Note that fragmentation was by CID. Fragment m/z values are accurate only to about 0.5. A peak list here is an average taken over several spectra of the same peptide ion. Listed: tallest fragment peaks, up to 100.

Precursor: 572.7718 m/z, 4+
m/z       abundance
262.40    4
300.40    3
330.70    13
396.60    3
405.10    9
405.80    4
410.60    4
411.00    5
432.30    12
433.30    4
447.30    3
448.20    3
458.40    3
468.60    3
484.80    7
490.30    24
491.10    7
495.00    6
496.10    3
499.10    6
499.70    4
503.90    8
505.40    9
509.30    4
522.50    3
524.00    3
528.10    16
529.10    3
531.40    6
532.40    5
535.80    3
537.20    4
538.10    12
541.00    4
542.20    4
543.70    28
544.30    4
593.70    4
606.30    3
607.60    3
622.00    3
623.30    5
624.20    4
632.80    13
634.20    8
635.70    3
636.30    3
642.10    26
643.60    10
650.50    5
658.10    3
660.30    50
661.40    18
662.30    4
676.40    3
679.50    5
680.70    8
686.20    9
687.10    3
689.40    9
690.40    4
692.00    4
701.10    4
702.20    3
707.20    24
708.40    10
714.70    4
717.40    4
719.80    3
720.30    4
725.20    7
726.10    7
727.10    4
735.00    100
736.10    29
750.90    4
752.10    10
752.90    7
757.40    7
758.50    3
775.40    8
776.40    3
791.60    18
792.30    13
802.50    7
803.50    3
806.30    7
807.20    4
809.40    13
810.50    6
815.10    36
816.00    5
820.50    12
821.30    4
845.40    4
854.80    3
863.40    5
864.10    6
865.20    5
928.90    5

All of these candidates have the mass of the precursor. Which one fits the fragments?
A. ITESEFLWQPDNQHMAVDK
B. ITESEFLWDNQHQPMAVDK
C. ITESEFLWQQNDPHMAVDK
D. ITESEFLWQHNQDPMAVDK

D fits best. Matched b and y ions: 15 for A, 18 for B, 14 for C and 21 for D.

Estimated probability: 0.99
What each peak is: {"330.70": "y6++", "432.30": "y4", "433.30": "y4 M+1", "490.30": "y12+++", "528.10": "y13+++", "632.80": "y11-H2O++", "642.10": "y11++", "660.30": "y6", "661.40": "y6 M+1", "689.40": "b6-H2O", "690.40": "b6-H2O M+1", "707.20": "b6", "735.00": "y12++", "775.40": "y7", "776.40": "y7 M+1", "791.60": "y13++", "815.10": "b13++", "820.50": "b7"}